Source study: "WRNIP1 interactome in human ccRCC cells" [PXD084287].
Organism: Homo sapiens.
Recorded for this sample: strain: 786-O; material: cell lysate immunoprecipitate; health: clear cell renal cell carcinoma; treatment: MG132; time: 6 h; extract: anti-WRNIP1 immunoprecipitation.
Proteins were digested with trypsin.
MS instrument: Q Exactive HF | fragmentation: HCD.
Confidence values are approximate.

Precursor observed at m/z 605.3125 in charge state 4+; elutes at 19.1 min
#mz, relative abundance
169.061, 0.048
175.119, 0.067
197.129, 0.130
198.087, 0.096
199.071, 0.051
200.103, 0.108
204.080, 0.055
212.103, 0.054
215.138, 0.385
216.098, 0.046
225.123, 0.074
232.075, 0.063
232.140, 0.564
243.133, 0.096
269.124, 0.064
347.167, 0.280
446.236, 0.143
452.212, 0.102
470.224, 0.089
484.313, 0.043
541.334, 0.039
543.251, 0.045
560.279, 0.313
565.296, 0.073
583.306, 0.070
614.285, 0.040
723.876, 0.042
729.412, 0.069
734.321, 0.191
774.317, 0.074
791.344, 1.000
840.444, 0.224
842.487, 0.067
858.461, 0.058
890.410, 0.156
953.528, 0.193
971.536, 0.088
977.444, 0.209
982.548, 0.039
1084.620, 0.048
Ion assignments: {"175.119": "y1", "232.140": "y2", "347.167": "y3", "446.236": "y4", "560.279": "y5", "734.321": "y6", "791.344": "y7", "890.410": "y8", "977.444": "y9", "243.133": "b2", "729.412": "b7", "858.461": "b8", "971.536": "b9", "1084.620": "b10", "543.251": "y5-NH3", "774.317": "y7-NH3", "225.123": "b2-H2O", "470.224": "b5-H2O", "583.306": "b6-H2O", "840.444": "b8-H2O", "953.528": "b9-H2O", "215.138": "a2", "198.087": "int(QS-H2O)", "200.103": "int(AQ)", "204.080": "int(GC[Propionamide]-CO)", "216.098": "int(QS)", "232.075": "int(GC[Propionamide])", "484.313": "int(IKEI)"}
Top candidate: ELSGTIKEILGTAQSVGC[Propionamide]NVDGR - 90%
Modified residues: propionamide on C18 | Chemical formula: C100H172N30O37S | Calculated mass: 2417.2220 Da | Backbone bonds with an ion: 14 of 22 | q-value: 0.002 | Protein: Large ribosomal subunit protein uL11 (RPL12, P30050) | Position in protein: 124-146 | Organism: Homo sapiens | Neutral mass: 2417.221 Da | Stretches of unproven order: E1-L2, S3-K7, G11-Q14